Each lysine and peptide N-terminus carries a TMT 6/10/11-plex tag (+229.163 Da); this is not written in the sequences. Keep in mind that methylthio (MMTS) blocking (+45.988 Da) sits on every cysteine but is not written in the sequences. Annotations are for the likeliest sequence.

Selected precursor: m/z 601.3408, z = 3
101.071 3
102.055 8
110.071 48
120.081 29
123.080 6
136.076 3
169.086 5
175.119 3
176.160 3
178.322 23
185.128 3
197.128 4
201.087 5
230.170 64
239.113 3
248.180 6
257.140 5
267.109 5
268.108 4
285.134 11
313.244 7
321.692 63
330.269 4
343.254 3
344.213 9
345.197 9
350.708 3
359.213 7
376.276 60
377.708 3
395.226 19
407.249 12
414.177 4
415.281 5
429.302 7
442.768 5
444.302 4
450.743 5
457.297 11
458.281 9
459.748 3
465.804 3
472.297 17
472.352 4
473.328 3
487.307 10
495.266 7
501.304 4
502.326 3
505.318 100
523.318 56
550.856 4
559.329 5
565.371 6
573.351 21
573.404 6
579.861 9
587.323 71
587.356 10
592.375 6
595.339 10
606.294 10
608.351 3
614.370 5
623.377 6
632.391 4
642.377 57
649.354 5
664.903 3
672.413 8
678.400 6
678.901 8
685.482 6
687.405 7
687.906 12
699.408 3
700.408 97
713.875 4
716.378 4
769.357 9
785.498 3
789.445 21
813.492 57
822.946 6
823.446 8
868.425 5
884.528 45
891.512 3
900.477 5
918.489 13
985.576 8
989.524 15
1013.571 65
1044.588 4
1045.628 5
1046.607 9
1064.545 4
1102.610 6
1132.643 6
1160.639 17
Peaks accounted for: {"y1 +K": 376.276, "y2 +E": 505.318, "y3 +H": 642.377, "y3^2": 321.692, "y4 +F": 789.445, "y4^2": 395.226, "y5 +E": 918.489, "y5^2": 459.748, "y6 +A": 989.524, "y6^2": 495.266, "y7 +L": 1102.610, "y8^2 +I": 608.351, "b1 +D": 345.197, "b2 +L": 458.281, "b3 +Q[Deamidated]": 587.323, "b4 +I": 700.408, "b5 +L": 813.492, "b6 +A": 884.528, "b7 +E": 1013.571, "b8 +F": 1160.639, "b9^2 +H": 649.354, "b10^2 +E": 713.875, "y2-H2O": 487.307, "y5-H2O": 900.477, "y5-H2O^2": 450.743, "a3": 559.329, "a4": 672.413, "a5": 785.498, "a7": 985.576, "a8": 1132.643, "p-H2O^3": 595.339, "internal LA": 185.128, "internal AE": 201.087, "internal HE-CO": 239.113, "internal FH-CO": 257.140, "internal HE": 267.109, "internal FH": 285.134, "internal EFH": 414.177, "immonium E": 102.055, "immonium H": 110.071, "immonium F": 120.081, "tag ion": 230.170}
Likeliest peptide: DLQ[Deamidated]ILAEFHEK
ID confidence: secure
Intensity explained: 70%; Bonds covered: 10 of 10; Observed mass: 1801.001 Da

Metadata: The sample originates from Mus musculus. The sample was digested using trypsin. Recorded on Orbitrap Fusion Lumos.